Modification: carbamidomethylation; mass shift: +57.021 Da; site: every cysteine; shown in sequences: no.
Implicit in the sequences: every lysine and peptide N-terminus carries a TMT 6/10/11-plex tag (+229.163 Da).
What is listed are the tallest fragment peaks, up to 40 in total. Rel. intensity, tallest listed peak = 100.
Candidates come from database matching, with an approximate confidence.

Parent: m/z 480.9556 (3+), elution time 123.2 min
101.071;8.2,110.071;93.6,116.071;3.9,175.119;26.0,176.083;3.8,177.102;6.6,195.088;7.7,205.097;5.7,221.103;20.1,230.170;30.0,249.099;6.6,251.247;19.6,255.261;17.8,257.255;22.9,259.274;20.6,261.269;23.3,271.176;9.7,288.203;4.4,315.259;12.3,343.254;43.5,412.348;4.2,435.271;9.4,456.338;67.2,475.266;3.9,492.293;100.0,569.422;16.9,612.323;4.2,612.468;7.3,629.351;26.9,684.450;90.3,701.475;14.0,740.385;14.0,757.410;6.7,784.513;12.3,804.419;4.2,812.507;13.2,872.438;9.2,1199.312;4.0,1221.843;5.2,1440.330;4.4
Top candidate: ILLDQHGFIR (very high)
Modified residues: only the fixed ones
Formula: C64[13C]4H110N17[15N]O16
Calculated monoisotopic mass: 1439.8452 Da
Share of listed intensity explained: 77%
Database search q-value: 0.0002
Source protein: RWD domain-containing protein (MGAL_10B004098, A0A8B6CQF1)
Protein positions: 279-288
Organism: Mytilus galloprovincialis
Neutral mass: 1439.845 Da
Residues whose order the peaks leave open: none
Matched peaks: 101.071 -> Imm-Q, 110.071 -> Imm-H, 175.119 -> y1, 177.102 -> int. GF-CO, 195.088 -> int. HG, 205.097 -> int. GF, 230.170 -> intact tag, 271.176 -> y2-NH3, 288.203 -> y2, 315.259 -> a1, 343.254 -> b1, 435.271 -> y3, 456.338 -> b2, 475.266 -> y4-NH3, 492.293 -> y4, 569.422 -> b3, 612.323 -> y5-NH3, 629.351 -> y5, 684.450 -> b4, 740.385 -> y6-NH3, 757.410 -> y6, 784.513 -> a5, 812.507 -> b5, 872.438 -> y7

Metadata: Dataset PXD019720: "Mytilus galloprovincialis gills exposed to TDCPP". The sample was obtained from Mytilus galloprovincialis. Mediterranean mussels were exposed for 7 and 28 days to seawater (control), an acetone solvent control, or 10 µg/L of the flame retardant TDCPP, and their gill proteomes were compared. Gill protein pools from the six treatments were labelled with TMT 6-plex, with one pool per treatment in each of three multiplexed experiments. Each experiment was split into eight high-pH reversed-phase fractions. Recorded for this sample: run type: fraction series; material: gills; mixed conditions: control, solvent control (acetone) and TDCPP 10 µg/L at 7 and 28 days; extract: high pH reversed-phase peptide fraction; fraction: fraction 7. The protein sample was treated with trypsin for digestion. Spectra were acquired on LTQ Orbitrap Elite.